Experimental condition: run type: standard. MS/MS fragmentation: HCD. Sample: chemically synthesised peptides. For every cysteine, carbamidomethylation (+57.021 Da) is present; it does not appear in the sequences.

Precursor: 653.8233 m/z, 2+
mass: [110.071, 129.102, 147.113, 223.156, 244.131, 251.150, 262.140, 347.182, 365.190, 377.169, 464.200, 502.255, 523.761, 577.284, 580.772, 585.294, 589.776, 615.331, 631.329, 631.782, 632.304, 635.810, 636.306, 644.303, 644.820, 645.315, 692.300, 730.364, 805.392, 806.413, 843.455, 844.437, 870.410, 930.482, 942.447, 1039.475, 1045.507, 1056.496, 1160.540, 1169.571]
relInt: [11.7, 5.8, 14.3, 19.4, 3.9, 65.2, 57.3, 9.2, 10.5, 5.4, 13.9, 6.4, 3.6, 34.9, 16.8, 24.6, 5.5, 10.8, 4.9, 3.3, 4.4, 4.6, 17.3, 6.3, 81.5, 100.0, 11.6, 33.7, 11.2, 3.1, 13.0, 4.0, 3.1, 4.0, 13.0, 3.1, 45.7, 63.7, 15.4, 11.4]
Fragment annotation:
110.071,Imm-H
129.102,y1-H2O
147.113,y1
223.156,a2
244.131,y2-H2O
251.150,b2
262.140,y2
347.182,b3-H2O
365.190,b3
377.169,y3
464.200,y4
502.255,b4
577.284,y5
580.772,b10++
585.294,y10++
615.331,b5
644.820,precursor-H2O++
645.315,precursor-NH3++
692.300,y6
730.364,b6
805.392,y7
843.455,b7
930.482,b8
942.447,y8
1039.475,y9-NH3
1045.507,b9
1056.496,y9
1160.540,b10
1169.571,y10
Assignment: HLNHLDISDDK - 99%
Modified residues: none
Theoretical neutral mass: 1305.6313 Da